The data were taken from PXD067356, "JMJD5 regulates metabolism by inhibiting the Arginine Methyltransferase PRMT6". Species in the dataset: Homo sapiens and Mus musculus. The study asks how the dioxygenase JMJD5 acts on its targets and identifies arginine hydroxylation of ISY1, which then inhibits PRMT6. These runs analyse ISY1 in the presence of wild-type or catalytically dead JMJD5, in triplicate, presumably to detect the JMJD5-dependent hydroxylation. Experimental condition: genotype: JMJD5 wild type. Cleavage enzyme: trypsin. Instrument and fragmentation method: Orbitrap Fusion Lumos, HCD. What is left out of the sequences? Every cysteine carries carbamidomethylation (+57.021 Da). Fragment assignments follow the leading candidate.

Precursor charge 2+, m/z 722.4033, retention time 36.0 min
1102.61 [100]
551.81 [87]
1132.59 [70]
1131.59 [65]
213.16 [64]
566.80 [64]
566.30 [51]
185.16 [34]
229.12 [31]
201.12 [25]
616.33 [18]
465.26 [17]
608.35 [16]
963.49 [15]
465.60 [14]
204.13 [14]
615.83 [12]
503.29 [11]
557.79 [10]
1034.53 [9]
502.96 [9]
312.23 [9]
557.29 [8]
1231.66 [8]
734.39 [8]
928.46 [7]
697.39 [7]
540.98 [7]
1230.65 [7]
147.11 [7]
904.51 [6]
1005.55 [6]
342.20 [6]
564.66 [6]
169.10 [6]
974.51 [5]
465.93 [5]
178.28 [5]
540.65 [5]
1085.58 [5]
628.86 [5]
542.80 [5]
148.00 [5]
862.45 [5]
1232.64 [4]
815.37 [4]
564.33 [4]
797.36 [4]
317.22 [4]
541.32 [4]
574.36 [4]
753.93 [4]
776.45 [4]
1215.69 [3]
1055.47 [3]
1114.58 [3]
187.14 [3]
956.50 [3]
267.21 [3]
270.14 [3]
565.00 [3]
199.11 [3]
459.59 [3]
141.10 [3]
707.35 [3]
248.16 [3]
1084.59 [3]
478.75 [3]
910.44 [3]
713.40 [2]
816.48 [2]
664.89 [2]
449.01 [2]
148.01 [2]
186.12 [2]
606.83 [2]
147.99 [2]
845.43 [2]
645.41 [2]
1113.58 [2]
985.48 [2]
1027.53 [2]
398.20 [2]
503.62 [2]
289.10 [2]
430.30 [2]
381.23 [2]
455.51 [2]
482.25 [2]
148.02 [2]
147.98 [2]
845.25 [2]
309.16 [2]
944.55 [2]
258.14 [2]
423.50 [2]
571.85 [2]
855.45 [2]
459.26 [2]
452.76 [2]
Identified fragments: y1 at 147.11, a2 at 201.12, b2 at 229.12, y2 at 248.16, b3 at 342.20, y7++ at 452.76, y9-H2O++ at 542.80, y9++ at 551.81, y10++ at 608.35, y5 at 645.41, y11++ at 664.89, precursor-H2O++ at 713.40, y6 at 776.45, y7 at 904.51, b8-NH3 at 910.44, y8 at 1005.55, y9-H2O at 1084.59, y9-NH3 at 1085.58, y9 at 1102.61, y10 at 1215.69
Possible identities:
- DIIPTQMQRLTK (very strong, 99%)
Monoisotopic mass: 1442.7915 Da
Error: +0.4 ppm
Backbone bonds with an ion: 9 of 11
Looks chimeric with: LVVPATQCGSLIGK [z=2] - y2 at 204.13, b2 at 213.16, b3 at 312.23, y3 at 317.22, y4 at 430.30, y6 at 574.36, y7 at 734.39, y8 at 862.45, y9 at 963.49, y10 at 1034.53, y11 at 1131.59, y12 at 1230.65